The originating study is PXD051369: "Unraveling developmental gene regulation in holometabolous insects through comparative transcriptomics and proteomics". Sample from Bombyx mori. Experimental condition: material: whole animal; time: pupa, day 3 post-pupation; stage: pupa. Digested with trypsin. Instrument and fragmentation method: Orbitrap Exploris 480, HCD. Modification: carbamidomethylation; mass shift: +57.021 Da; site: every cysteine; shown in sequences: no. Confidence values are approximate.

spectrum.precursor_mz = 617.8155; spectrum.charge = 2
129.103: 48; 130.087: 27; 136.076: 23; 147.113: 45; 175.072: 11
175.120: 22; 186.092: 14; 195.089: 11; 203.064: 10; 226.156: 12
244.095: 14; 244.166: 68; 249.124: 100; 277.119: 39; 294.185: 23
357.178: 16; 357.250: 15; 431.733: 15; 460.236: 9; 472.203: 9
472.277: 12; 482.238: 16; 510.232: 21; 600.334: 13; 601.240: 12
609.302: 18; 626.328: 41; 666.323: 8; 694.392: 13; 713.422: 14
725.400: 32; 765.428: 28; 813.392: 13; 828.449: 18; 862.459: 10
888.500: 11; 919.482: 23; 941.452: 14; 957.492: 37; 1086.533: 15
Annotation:
129.103 → y1-H2O
130.087 → y1-NH3
147.113 → y1
175.072 → a2
203.064 → b2
294.185 → y2
431.733 → y7^2
482.238 → a5
510.232 → b5
609.302 → b6
626.328 → y5
666.323 → b7
725.400 → y6
813.392 → b8
862.459 → y7
919.482 → y8
941.452 → b9
Assignment: DSLGHVGFQFK
Estimated probability: 0.99
Mods: none
Calculated monoisotopic mass: 1233.6142 Da
Precursor mass error: +1.8 ppm
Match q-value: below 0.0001
From protein: Syndecan binding protein (732879, Q1HQB3)
Probable second peptide in the scan: FEEDLQDLPK, charge 2, m/z 617.30; its peaks: y2 244.166, b2 277.119, y3 357.250, y4 472.277, y5 600.334, y6 713.422, y7 828.449, y8 957.492, y9 1086.533